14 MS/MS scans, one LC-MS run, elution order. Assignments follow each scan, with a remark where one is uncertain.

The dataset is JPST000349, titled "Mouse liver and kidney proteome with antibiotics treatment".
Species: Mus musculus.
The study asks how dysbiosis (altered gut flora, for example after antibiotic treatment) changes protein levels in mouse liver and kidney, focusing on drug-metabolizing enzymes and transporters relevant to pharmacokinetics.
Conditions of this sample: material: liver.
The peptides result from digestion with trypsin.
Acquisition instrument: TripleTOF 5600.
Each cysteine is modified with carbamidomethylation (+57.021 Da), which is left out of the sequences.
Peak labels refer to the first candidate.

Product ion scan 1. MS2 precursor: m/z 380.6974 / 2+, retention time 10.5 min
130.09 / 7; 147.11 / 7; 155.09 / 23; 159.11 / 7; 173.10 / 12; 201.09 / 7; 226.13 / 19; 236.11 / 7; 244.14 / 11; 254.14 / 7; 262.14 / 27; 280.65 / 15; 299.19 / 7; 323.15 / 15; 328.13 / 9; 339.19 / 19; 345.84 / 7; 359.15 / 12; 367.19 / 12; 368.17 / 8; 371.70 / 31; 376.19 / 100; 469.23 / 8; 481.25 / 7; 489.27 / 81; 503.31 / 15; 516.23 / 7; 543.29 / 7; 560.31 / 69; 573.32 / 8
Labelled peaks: {"262.14": "y2+ +DK", "376.19": "y3+ +N", "489.27": "y4+ +L", "560.31": "y5+ +A", "280.65": "y5++", "130.09": "y1-NH3+", "543.29": "y5-NH3+", "481.25": "b5-H2O+"}
Peptide: EAALNDK
Conf.: fairly confident
Source protein: Na(+)/H(+) exchange regulatory cofactor NHE-RF3 (Pdzk1, Q9JIL4) | Protein positions: 111-117

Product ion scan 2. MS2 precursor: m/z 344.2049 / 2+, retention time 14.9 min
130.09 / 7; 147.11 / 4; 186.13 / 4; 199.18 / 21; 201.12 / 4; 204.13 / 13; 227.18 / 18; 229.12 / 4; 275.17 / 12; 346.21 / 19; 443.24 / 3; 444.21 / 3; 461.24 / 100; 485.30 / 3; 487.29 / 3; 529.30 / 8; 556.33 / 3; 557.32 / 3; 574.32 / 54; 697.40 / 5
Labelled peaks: {"147.11": "y1+ +K", "275.17": "y3+ +AG", "346.21": "y4+ +A", "461.24": "y5+ +D", "574.32": "y6+ +L", "227.18": "b2+ +IL", "186.13": "y2-H2O+", "444.21": "y5-NH3+", "199.18": "a2+"}
Peptide: ILDAAGK
Conf.: confident
Source protein: Dihydropyrimidinase (Dpys, Q9EQF5) | Protein positions: 51-57

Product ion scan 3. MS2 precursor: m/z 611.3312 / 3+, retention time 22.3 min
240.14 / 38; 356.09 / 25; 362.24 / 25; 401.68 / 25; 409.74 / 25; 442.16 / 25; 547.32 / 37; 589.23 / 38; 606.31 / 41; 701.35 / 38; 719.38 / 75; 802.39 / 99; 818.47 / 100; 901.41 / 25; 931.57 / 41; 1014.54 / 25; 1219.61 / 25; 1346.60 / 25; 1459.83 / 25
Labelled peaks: {"362.24": "y3+ +SKK", "606.31": "y5+ +ED", "719.38": "y6+ +L", "818.47": "y7+ +V", "409.74": "y7++"}
Peptide: KQSQSQDVLVLEDSKK
Conf.: fairly confident
Source protein: ATP-binding cassette sub-family C member 2 (Abcc2, Q8VI47) | Protein positions: 277-292

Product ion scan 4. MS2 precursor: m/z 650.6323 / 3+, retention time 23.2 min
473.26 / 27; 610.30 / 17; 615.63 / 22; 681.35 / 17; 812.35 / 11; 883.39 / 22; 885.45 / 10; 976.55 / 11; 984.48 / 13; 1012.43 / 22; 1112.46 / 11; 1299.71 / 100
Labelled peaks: {"473.26": "y4+", "610.30": "y5+ +H", "681.35": "y6+ +A", "812.35": "b6+", "883.39": "b7+ +A", "1012.43": "b8+ +E"}
Peptide: EWRPQDAEPCAHPNSR
Conf.: fairly confident
Source protein: Phosphoenolpyruvate carboxykinase, cytosolic [GTP] (Pck1, Q9Z2V4) | Protein positions: 390-405

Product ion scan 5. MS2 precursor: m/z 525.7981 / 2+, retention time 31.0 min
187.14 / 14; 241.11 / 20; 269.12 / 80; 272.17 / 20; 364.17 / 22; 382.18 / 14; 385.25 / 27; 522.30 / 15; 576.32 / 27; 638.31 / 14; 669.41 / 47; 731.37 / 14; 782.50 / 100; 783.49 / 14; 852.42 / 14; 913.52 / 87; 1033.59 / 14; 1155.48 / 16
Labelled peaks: {"272.17": "y2+ +PR", "385.25": "y3+ +I", "669.41": "y6+ +GVQ", "782.50": "y7+ +L", "913.52": "y8+ +M", "382.18": "b3+ +HML", "364.17": "b3-H2O+", "241.11": "a2+"}
Peptide: HMLGVQIPR
Conf.: confident
Source protein: Sulfate anion transporter 1 (Slc26a1, P58735) | Protein positions: 235-243

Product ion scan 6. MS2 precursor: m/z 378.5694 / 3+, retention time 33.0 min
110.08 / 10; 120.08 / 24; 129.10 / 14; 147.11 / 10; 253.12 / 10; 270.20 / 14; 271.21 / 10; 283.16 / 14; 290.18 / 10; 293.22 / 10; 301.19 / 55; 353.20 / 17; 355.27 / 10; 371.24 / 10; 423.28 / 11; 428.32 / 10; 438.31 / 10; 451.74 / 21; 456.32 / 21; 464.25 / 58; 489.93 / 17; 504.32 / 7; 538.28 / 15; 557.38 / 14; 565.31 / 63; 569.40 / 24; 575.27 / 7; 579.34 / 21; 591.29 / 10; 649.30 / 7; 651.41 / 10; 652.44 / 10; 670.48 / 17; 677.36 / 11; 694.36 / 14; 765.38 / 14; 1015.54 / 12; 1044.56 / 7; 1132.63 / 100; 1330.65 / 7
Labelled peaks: {"147.11": "y1+ +K", "301.19": "y3+ +GP", "464.25": "y4+ +Y", "565.31": "y5+ +T", "283.16": "y5++", "355.27": "b3+ +IKL", "456.32": "b4+ +T", "569.40": "b5+ +I", "129.10": "y1-H2O+", "438.31": "b4-H2O+", "652.44": "b6-H2O+"}
Peptide: IKLTITYGPK
Conf.: confident
Source protein: Fatty acid-binding protein, liver (Fabp1, P12710) | Protein positions: 48-57

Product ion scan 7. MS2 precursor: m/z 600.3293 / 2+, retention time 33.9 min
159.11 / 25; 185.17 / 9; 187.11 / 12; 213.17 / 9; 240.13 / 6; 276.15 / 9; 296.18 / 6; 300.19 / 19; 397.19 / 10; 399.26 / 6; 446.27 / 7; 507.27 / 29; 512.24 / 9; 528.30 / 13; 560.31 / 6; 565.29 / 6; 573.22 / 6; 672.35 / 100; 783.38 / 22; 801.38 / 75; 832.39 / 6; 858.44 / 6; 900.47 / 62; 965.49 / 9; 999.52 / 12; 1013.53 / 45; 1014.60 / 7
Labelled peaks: {"276.15": "y2+ +EK", "672.35": "y6+", "801.38": "y7+ +E", "900.47": "y8+ +V", "1013.53": "y9+ +I", "507.27": "y9++", "187.11": "b2+ +SV", "300.19": "b3+ +I", "399.26": "b4+ +V", "528.30": "b5+ +E", "783.38": "y7-H2O+", "159.11": "a2+"}
Peptide: SVIVEPEGIEK
Conf.: fairly confident
Source protein: Pregnancy zone protein (Pzp, Q61838) | Protein positions: 914-924

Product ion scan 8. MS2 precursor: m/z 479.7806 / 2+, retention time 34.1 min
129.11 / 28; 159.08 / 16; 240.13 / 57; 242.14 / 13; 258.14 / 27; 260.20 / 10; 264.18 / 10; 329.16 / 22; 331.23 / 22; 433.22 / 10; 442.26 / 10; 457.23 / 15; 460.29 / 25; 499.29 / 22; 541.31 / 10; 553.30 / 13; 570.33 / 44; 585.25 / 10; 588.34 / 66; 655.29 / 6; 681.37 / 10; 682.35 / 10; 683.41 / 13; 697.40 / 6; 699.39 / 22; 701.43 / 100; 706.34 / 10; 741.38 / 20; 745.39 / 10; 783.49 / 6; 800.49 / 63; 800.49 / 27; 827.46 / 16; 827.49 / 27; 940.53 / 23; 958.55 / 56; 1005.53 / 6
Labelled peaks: {"260.20": "y2+ +KL", "331.23": "y3+ +A", "460.29": "y4+ +E", "588.34": "y5+ +Q", "701.43": "y6+ +L", "800.49": "y7+ +V", "159.08": "b2+ +GT", "258.14": "b3+ +V", "499.29": "b5+ +LQ", "827.46": "b8+ +EAK", "442.26": "y4-H2O+", "570.33": "y5-H2O+", "683.41": "y6-H2O+", "681.37": "b7-H2O+", "682.35": "b7-NH3+"}
Peptide: GTVLQEAKL
Conf.: confident
Source protein: Scavenger receptor class B member 1 (Scarb1, Q61009) | Protein positions: 501-509

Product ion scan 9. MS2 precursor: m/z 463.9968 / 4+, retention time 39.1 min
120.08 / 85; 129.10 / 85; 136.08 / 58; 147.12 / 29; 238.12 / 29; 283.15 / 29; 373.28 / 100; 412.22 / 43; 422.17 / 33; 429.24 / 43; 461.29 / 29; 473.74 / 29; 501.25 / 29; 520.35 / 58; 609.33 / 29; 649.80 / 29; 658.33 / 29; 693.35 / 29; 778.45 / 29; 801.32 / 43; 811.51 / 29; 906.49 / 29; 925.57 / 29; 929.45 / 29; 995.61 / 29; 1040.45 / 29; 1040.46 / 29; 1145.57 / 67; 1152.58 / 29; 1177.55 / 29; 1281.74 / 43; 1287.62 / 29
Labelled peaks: {"373.28": "y3+ +LIK", "520.35": "y4+ +F", "1281.74": "y10+", "412.22": "b4+", "801.32": "b7+ +CDN", "120.08": "Imm-F", "136.08": "Imm-Y"}
Peptide: KGPECDNKLQYFLIK
Conf.: fairly confident
Source protein: Solute carrier organic anion transporter family member 1A1 (Slco1a1, Q9QXZ6) | Protein positions: 502-516

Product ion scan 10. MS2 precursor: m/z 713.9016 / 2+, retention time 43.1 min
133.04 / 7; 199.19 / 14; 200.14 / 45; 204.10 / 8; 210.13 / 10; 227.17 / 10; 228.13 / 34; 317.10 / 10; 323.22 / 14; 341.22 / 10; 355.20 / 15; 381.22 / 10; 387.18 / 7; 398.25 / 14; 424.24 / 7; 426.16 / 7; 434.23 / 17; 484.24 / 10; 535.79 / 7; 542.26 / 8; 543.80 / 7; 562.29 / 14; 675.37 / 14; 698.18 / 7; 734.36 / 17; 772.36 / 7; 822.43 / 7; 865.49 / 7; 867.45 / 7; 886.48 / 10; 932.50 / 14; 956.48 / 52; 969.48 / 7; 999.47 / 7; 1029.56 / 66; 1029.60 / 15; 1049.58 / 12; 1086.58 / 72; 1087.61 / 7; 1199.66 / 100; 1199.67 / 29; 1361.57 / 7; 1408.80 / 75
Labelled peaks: {"434.23": "y4+", "562.29": "y5+ +Q", "675.37": "y6+ +L", "932.50": "y9+ +SGL", "1029.56": "y10+ +P", "1086.58": "y11+ +G", "543.80": "y11++", "1199.67": "y12+ +I", "228.13": "b2+ +QV", "341.22": "b3+ +I", "381.22": "b4-NH3+", "200.14": "a2+"}
Peptide: QVIGPSGLLQGTTR
Conf.: confident
Source protein: ATP-binding cassette sub-family C member 6 (Abcc6, Q9R1S7) | Protein positions: 792-805

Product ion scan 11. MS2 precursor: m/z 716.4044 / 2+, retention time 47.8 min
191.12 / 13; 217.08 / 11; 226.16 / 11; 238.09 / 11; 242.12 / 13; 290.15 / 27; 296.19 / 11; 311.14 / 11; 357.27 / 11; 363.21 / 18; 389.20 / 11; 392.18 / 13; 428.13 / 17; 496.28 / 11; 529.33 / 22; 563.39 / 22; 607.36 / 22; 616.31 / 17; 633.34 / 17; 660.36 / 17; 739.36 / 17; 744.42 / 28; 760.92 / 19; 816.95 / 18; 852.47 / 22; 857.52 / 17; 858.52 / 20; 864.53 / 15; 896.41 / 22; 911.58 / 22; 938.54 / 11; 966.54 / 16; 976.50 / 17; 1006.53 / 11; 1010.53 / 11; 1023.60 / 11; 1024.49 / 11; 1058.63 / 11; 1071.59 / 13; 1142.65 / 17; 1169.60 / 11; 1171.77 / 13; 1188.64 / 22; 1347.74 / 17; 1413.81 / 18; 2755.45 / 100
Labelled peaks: {"911.58": "y8+", "1142.65": "y10+ +AC", "607.36": "y11++ +A", "290.15": "b3+ +AFA", "1188.64": "b11+", "226.16": "y2-H2O+", "191.12": "a2+"}
Peptide: AFAACLEAIKLPK
Conf.: fairly confident
Source protein: Formimidoyltransferase-cyclodeaminase (Ftcd, Q91XD4) | Protein positions: 415-427

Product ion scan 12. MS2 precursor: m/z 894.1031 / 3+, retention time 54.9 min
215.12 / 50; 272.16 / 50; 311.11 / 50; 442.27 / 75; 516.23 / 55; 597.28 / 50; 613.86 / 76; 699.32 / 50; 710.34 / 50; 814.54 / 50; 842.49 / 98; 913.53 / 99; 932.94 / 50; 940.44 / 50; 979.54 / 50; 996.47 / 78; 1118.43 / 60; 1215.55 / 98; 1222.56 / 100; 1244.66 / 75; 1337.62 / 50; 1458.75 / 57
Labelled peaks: {"996.47": "y8+", "1222.56": "y10+ +PE", "1337.62": "y11+ +D", "842.49": "b7+", "913.53": "b8+ +A", "1458.75": "b13+", "710.34": "y12-NH3++"}
Peptide: RLVCLTVATDDVDPEGNESIWYK
Conf.: tentative

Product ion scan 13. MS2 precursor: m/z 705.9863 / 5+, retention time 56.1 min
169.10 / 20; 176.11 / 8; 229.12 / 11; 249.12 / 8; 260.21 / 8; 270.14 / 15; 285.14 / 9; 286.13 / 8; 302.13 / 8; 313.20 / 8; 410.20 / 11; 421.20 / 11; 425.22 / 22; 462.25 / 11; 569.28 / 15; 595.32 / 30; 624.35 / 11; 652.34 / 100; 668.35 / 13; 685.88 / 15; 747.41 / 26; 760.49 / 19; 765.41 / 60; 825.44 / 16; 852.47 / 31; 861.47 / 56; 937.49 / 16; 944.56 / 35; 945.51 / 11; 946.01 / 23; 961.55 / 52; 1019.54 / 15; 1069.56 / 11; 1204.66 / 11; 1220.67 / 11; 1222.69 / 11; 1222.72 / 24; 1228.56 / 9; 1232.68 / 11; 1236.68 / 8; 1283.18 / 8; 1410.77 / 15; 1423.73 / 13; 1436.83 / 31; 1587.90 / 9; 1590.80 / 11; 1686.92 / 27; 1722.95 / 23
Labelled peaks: {"425.22": "y3+ +SYR", "595.32": "y5+ +GL", "652.34": "y6+ +G", "765.41": "y7+ +L", "961.55": "y9+ +PV", "1220.67": "y12+ +TGT", "760.49": "b6+", "1222.72": "b10+", "747.41": "b13++ +VDG", "861.47": "b15++ +LD", "945.51": "b17++ +PA", "1069.56": "b19++ +FT", "1283.18": "b24++", "685.88": "y14-H2O++", "852.47": "b15-H2O++", "229.12": "int. LD", "249.12": "int. FT", "946.01": "b17++ 13C"}
Peptide: KKRPIHLSFDVDGLDPAFTPATGTPVLGGLSYR
Conf.: fairly confident
Source protein: Arginase-1 (Arg1, Q61176) | Protein positions: 223-255

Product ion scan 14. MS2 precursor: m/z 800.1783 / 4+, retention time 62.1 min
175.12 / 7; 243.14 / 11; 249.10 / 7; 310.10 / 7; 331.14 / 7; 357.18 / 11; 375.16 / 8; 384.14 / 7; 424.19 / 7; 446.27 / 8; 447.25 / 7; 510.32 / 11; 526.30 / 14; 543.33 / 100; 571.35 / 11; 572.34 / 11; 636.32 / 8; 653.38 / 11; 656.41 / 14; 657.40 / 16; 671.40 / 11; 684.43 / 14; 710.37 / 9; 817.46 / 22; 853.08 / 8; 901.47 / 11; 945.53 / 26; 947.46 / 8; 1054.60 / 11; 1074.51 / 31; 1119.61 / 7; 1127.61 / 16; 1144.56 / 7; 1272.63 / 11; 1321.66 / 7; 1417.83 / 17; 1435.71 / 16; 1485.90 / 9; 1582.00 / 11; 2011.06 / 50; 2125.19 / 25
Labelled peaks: {"175.12": "y1+ +R", "446.27": "y4+ +ATV", "543.33": "y5+ +P", "656.41": "y6+ +I", "1074.51": "y9+ +EEC", "571.35": "b5+", "684.43": "b6+ +L", "2011.06": "b19+", "526.30": "y5-NH3+", "1417.83": "b14-NH3+"}
Peptide: KLSLELGGKNPAIIFEDANLEECIPATVR
Conf.: fairly confident
Source protein: 2-aminomuconic semialdehyde dehydrogenase (Aldh8a1, Q8BH00) | Protein positions: 249-277